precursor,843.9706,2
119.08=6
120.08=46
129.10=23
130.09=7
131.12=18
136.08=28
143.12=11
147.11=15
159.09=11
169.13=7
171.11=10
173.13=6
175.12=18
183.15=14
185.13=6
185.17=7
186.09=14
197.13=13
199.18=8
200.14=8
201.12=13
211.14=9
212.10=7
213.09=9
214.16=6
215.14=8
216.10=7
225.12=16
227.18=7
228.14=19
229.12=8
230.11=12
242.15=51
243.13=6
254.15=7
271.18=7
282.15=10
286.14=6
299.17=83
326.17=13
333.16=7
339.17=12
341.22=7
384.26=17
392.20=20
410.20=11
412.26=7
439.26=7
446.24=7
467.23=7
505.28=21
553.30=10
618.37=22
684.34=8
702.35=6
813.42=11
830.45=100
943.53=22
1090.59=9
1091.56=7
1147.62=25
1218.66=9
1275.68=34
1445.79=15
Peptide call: IQGLGAGFIPDILNMK
Confidence in the match: 99%
Close rivals: none
Elemental formula: C77H127N19O21S
Monoisotopic mass: 1685.9175 Da
Precursor mass error: +5.4 ppm
Explained intensity: 77%
Bonds covered: 12 of 15
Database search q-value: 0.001
Residues the ladder does not order: I1-Q2, P10-D11, N14-M15
Peak labels:
830.45	y(7)
299.17	b(3)
242.15	b(2)
120.08	immonium F
1275.68	y(12)
1147.62	y(10)
129.10	y(1)-H2O
618.37	y(5)
943.53	y(8)
505.28	y(4)
392.20	y(3)
228.14	internal LN
384.26	a(4)
225.12	b(2)-NH3
147.11	y(1)
1445.79	y(14)
183.15	internal IP-CO
186.09	internal QG
201.12	internal DI-CO
326.17	internal IPD
813.42	y(7)-NH3
143.12	internal GL-CO
282.15	b(3)-NH3
171.11	internal GL
553.30	internal PDILN
211.14	internal IP
1090.59	y(9)
213.09	internal PD
1218.66	y(11)
229.12	internal DI
684.34	internal PDILNM
200.14	internal LN-CO
199.18	internal IL-CO
439.26	internal IPDI
271.18	a(3)
227.18	internal IL
130.09	y(1)-NH3
412.26	b(4)
341.22	internal ILN
333.16	internal GAGF
214.16	a(2)

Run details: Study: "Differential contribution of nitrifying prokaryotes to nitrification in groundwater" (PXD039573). Conditions of this sample: material: groundwater filter biomass (0.2 µm); setting: karstic carbonate rock aquifer groundwater; extract: phenol-chloroform protein extract, in-gel tryptic digest. Digestion was done with trypsin. Spectra were acquired by HCD fragmentation; the instrument was Q Exactive HF.